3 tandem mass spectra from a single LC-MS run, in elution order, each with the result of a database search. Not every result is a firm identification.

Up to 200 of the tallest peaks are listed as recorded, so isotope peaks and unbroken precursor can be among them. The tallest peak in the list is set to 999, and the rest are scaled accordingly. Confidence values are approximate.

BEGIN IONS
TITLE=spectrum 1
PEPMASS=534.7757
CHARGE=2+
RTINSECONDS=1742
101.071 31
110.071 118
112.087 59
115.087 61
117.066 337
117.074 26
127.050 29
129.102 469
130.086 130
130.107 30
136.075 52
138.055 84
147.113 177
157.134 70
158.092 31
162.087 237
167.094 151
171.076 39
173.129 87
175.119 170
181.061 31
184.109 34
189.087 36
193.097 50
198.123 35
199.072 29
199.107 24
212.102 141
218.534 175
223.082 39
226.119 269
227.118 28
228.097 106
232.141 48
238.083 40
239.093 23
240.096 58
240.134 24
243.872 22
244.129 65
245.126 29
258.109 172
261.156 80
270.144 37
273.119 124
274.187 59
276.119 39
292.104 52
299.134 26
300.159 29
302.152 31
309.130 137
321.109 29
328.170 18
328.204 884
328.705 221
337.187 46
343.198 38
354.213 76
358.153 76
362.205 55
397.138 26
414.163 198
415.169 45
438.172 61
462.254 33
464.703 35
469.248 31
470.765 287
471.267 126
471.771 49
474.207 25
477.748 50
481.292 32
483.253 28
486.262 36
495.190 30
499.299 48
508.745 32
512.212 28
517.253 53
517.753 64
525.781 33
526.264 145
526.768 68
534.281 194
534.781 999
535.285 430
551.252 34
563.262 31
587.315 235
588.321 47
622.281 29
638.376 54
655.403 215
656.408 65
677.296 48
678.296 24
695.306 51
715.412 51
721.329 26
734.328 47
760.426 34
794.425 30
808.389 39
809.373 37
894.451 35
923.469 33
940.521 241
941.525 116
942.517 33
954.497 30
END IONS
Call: NH[Carbamidomethyl]ELSGLNK (prob. 0.85)
Matched intensity: 18%
Fragment matches: 147.113 is y1; 261.156 is y2; 760.426 is y7; 954.497 is y8; 477.748 is y8++; 309.130 is b2; 438.172 is b3; 551.252 is b4; 695.306 is b6; 808.389 is b7; 129.102 is y1-H2O; 130.086 is y1-NH3; 244.129 is y2-NH3; 469.248 is y8-NH3++; 292.104 is b2-NH3; 677.296 is b6-H2O; 526.264 is precursor-NH3++; 110.071 is imm H; 130.107 is y1-H2O isotope; 526.768 is precursor-NH3++ isotope; 678.296 is b6-H2O isotope

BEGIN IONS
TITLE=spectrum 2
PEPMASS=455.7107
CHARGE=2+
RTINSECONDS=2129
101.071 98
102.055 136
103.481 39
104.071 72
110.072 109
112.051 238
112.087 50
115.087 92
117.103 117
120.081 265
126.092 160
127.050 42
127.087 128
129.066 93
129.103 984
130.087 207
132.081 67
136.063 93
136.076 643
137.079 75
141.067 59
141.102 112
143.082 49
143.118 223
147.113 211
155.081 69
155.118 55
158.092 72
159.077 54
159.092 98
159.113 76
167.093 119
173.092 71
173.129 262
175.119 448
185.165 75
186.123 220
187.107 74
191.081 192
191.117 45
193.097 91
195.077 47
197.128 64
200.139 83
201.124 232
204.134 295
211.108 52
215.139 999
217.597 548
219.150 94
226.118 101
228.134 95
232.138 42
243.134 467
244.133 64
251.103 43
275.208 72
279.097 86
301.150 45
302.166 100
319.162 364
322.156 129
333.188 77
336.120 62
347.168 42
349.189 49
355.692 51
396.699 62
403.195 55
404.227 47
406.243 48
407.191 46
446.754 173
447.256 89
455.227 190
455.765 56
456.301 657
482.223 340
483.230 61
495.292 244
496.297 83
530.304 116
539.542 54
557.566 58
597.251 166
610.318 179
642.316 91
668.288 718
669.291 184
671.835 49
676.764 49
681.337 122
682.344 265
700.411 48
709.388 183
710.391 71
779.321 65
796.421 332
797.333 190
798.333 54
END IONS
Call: LEADYD[Carbamidomethyl]K (prob. 0.75)
Fragment matches: 147.113 is y1; 319.162 is y2; 482.223 is y3; 597.251 is y4; 668.288 is y5; 797.333 is y6; 243.134 is b2; 129.103 is y1-H2O; 130.087 is y1-NH3; 301.150 is y2-H2O; 779.321 is y6-H2O; 215.139 is a2; 102.055 is imm E; 136.076 is imm Y; 137.079 is imm Y isotope; 483.230 is y3 isotope; 669.291 is y5 isotope; 798.333 is y6 isotope

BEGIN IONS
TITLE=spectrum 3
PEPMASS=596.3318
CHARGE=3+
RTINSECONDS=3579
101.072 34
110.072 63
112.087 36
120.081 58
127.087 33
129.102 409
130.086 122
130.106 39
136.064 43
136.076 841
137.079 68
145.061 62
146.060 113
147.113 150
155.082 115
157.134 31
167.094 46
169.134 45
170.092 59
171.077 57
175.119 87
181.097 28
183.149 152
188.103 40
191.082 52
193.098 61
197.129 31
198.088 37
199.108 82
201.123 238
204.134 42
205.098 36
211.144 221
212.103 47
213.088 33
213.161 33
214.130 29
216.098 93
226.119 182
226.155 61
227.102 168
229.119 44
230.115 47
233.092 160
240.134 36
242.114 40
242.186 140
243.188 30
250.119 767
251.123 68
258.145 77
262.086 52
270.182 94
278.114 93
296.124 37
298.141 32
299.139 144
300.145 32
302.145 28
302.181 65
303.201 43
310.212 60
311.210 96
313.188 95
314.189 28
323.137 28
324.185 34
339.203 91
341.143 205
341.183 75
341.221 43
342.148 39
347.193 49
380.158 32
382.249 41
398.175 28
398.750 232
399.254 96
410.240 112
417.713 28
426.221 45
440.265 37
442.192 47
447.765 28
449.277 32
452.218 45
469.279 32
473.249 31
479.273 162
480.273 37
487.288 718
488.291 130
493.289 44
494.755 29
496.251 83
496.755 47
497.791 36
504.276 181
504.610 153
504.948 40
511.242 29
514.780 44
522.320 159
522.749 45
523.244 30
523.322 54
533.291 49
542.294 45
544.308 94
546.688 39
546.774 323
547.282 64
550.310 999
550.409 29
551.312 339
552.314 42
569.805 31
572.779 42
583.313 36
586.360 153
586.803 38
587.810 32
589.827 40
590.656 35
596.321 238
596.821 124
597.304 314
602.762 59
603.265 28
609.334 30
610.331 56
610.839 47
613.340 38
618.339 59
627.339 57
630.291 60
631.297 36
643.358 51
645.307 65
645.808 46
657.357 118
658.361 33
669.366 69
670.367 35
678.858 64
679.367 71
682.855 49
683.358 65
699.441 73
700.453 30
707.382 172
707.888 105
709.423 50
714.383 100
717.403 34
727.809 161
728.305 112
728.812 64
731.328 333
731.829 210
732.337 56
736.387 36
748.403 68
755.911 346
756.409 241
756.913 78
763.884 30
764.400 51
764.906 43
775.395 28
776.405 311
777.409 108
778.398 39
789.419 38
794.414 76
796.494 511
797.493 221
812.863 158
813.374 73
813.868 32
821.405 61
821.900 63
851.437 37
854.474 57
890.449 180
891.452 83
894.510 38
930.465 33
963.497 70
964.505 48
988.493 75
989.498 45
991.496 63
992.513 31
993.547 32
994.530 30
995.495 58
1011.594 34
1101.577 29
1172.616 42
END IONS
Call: [Carbamidomethyl]-RPPAAPENTPLVPSGVK (prob. 0.65)
Fragment matches: 147.113 is y1; 303.201 is y3; 487.288 is y5; 586.360 is y6; 699.441 is y7; 796.494 is y8; 398.750 is y8++; 449.277 is y9++; 214.130 is b1; 479.273 is b4; 550.310 is b5; 324.185 is b6++; 776.405 is b7; 890.449 is b8; 991.496 is b9; 496.251 is b9++; 129.102 is y1-H2O; 130.086 is y1-NH3; 469.279 is y5-H2O; 341.221 is y7-H2O++; 440.265 is y9-H2O++; 963.497 is a9; 590.656 is precursor-NH3+++; 240.134 is PAA internal; 242.114 is PSG internal; 298.141 is APE internal; 310.212 is PLV internal; 323.137 is PEN-H2O internal; 341.143 is PEN internal; 341.183 is VPSG internal; 442.192 is PENT internal; 112.087 is imm R-NH3; 130.106 is y1-H2O isotope; 342.148 is PEN internal isotope; 399.254 is y8++ isotope; 480.273 is b4 isotope; 488.291 is y5 isotope; 496.755 is b9++ isotope; 551.312 is b5 isotope; 552.314 is b5 2nd isotope; 777.409 is b7 isotope; 797.493 is y8 isotope; 891.452 is b8 isotope; 964.505 is a9 isotope

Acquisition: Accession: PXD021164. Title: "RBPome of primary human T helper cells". Organism of origin: Homo sapiens. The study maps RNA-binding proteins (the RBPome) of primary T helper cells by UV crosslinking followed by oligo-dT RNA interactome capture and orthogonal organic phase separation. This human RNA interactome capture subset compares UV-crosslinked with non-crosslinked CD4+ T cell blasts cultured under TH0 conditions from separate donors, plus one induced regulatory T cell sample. Conditions of this sample: material: CD4+ T helper cells (TH0 culture); treatment: UV crosslinking; extract: oligo-dT RNA interactome capture eluate, RNase treated. Peptides were produced with trypsin as the protease. MS instrument: Q Exactive HF | fragmentation: HCD.